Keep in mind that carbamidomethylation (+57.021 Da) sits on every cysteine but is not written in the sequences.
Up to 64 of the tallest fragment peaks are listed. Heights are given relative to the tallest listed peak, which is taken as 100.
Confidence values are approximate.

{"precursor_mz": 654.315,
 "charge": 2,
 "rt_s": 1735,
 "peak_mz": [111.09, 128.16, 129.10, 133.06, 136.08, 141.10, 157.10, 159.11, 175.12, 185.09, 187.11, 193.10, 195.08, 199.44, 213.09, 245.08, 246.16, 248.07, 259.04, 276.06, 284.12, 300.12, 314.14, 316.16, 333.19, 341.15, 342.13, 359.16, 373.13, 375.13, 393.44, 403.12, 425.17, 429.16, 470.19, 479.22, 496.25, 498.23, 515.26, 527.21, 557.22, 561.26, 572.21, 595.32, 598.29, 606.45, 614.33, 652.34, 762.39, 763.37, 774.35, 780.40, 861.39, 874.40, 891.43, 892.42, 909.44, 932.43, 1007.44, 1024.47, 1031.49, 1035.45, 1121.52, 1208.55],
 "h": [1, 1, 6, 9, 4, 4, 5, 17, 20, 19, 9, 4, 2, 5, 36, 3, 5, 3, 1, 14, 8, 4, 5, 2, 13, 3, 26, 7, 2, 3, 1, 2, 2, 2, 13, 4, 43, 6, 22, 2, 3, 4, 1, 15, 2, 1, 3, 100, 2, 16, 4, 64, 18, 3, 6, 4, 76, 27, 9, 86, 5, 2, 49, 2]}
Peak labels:
y1: 175.12
y2: 246.16
y3: 333.19
y4: 496.25
y5: 595.32
y6: 652.34
y7: 780.40
y8: 909.44
y9: 1024.47
y10: 1121.52
y10++: 561.26
y11: 1208.55
b2: 187.11
y3-NH3: 316.16
y4-NH3: 479.22
y7-H2O: 762.39
y7-NH3: 763.37
y8-H2O: 891.43
y8-NH3: 892.42
y9-NH3: 1007.44
a2: 159.11
int. GV-CO: 129.10
int. GV: 157.10
int. SP: 185.09
int. PD: 213.09
int. DE: 245.08
int. SPD: 300.12
int. PDE: 342.13
int. DEQ: 373.13
int. SPDE: 429.16
int. PDEQ: 470.19
int. PDEQG: 527.21
imm Y: 136.08
Proposed sequence: VSPDEQGVYSAR 0.99
Source protein: Titin (A0A5K4F423)
Protein positions: 2637-2648
Taxon: Schistosoma mansoni
Order taken from the database: none
Likely interfering peptide: DCVASCVPQDR, 2+, precursor 653.78. Ions: b2 276.06, b3 375.13, y4 515.26, y5 614.33, y6 774.35, y7 861.39, y8 932.43, y9 1031.49

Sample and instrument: Source species: Schistosoma mansoni. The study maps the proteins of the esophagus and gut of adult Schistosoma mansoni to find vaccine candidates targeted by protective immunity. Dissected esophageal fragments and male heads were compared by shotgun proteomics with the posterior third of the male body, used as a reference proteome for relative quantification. Conditions of this sample: material: esophageal fragment; time: adult, 45 days after mouse infection. enzyme=trypsin.